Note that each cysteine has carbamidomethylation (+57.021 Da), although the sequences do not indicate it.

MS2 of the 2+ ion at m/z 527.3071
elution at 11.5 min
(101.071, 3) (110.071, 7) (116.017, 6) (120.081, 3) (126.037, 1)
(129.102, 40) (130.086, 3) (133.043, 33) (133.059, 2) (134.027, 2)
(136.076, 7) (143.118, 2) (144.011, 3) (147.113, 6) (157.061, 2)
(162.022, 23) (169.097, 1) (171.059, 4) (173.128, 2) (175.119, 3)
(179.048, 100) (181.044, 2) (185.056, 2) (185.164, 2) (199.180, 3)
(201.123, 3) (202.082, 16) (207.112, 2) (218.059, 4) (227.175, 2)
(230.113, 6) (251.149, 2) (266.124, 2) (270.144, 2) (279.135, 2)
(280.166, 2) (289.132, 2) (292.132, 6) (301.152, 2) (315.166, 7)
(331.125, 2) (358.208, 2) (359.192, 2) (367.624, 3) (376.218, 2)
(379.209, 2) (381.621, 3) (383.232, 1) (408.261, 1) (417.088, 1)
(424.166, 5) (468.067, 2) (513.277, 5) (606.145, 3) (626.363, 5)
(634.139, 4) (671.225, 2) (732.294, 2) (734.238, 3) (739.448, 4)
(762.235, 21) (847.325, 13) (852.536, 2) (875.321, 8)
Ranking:
1. SNLLIHQTK | 0.99
Mods: none
Share of listed intensity explained: 25%
Bond coverage: 6 of 8
Measured neutral mass: 1052.600 Da
Identified fragments:
y1-H2O: 129.102
b2: 202.082
b3: 315.166
Imm-H: 110.071
y1: 147.113
y5: 626.363
y4: 513.277
y6: 739.448
y1-NH3: 130.086
Imm-Q: 101.071
b2-NH3: 185.056
y3: 376.218
y7: 852.536
y3-H2O: 358.208
y3-NH3: 359.192

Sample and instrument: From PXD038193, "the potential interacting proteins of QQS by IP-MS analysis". Taxon: Arabidopsis thaliana. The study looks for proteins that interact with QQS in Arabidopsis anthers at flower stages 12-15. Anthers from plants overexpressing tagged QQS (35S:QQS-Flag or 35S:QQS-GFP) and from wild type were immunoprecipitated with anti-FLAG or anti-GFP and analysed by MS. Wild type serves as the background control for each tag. Experimental condition: material: anthers; time: flower stage 12-15; genotype: wild type; extract: anti-FLAG immunoprecipitation. The proteins were cleaved with trypsin. MS2 spectra: HCD, acquired on LTQ.